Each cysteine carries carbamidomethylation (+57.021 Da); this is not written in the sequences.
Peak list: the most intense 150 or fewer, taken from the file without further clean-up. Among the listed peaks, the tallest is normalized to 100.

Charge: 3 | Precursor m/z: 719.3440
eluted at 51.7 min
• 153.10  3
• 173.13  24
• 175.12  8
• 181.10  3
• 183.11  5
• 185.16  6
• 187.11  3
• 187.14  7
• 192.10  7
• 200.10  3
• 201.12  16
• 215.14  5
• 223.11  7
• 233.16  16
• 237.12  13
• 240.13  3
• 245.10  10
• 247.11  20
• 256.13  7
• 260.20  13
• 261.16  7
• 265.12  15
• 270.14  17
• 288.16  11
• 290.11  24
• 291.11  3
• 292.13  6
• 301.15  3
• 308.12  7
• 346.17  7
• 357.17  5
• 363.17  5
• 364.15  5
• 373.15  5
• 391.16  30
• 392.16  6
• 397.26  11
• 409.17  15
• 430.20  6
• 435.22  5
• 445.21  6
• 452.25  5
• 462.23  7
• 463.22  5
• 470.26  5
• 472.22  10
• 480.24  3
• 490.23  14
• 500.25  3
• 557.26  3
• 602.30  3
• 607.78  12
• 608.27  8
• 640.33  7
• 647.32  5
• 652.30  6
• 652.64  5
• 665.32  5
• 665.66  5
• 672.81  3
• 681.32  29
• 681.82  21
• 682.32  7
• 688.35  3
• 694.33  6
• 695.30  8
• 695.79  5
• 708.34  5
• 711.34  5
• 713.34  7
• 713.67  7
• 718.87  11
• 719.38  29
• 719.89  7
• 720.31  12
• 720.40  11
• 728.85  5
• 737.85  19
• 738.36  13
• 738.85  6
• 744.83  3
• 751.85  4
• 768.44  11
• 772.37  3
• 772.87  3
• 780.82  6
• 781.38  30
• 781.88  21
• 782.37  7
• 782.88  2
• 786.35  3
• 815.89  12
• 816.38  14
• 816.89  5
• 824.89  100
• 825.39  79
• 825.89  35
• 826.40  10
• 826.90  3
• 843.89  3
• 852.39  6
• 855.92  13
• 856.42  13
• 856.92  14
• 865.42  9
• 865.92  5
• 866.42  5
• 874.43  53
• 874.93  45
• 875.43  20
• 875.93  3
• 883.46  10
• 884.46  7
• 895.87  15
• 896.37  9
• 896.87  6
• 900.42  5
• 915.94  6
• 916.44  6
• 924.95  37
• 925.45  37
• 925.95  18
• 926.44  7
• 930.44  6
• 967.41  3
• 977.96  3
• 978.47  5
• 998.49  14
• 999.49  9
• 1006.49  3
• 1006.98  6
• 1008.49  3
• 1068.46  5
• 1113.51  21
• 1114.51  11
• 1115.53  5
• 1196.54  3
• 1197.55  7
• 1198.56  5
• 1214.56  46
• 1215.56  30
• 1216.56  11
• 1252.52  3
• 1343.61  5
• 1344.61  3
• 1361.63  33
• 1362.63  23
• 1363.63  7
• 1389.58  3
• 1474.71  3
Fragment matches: 173.13 internal TV-CO, 183.11 internal TV-H2O, 187.11 internal VS, 201.12 internal TV, 233.16 internal LF-CO, 237.12 internal YT-CO, 247.11 internal YT-H2O, 260.20 y2+, 261.16 internal LF, 265.12 internal YT, 270.14 internal TVS-H2O, 288.16 internal TVS, 290.11 b3-H2O+, 291.11 b3-H2O+ iso1, 308.12 b3+, 364.15 internal FTD, 391.16 b4-H2O+, 392.16 b4-H2O+ iso1, 397.26 y3+, 409.17 b4+, 435.22 internal SSLF, 490.23 b5-H2O+, 557.26 y9++, 607.78 y10++, 640.33 y5+, 672.81 y11-NH3++, 681.32 y11++, 681.82 y11++ iso1, 682.32 y11++ iso2, 713.34 precursor-H2O+++, 713.67 precursor-H2O+++ iso1, 728.85 y12-H2O++, 737.85 y12++, 738.36 y12++ iso1, 738.85 y12++ iso2, 768.44 y6+, 772.37 y13-H2O++, 772.87 y13-H2O++ iso1, 781.38 y13++, 781.88 y13++ iso1, 782.37 y13++ iso2, 782.88 y13++ iso3, 815.89 y14-H2O++, 816.38 y14-NH3++, 816.89 y14-NH3++ iso1, 824.89 y14++, 825.39 y14++ iso1, 825.89 y14++ iso2, 826.40 y14++ iso3, 865.42 y15-H2O++, 865.92 y15-H2O++ iso1, 866.42 y15-H2O++ iso2, 874.43 y15++, 874.93 y15++ iso1, 875.43 y15++ iso2, 875.93 y15++ iso3, 883.46 y7+, 884.46 y7+ iso1, 915.94 y16-H2O++, 916.44 y16-H2O++ iso1, 924.95 y16++, 925.45 y16++ iso1, 925.95 y16++ iso2, 926.44 y16++ iso3, 998.49 y8+, 999.49 y8+ iso1, 1006.49 y17++, 1006.98 y17++ iso1, 1113.51 y9+, 1114.51 y9+ iso1, 1196.54 y10-H2O+, 1197.55 y10-NH3+, 1214.56 y10+, 1215.56 y10+ iso1, 1216.56 y10+ iso2, 1343.61 y11-H2O+, 1344.61 y11-H2O+ iso1, 1361.63 y11+, 1362.63 y11+ iso1, 1363.63 y11+ iso2, 1474.71 y12+
Interpretation: GSYTVSSLFTDDDKNEHLK
Assignment confidence: almost certain, 99%
Not ruled out: none close
Modifications: none; Elemental formula: C93H142N24O35; Theoretical neutral mass: 2155.0069 Da; Precursor error: +1.5 ppm; Backbone bonds with an ion: 15 of 18; Neutral mass: 2155.010 Da

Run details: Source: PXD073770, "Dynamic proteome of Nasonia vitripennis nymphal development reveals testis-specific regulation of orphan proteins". Sample from Nasonia vitripennis. Protein digestion was performed with trypsin. The measurements were made on Q Exactive HF.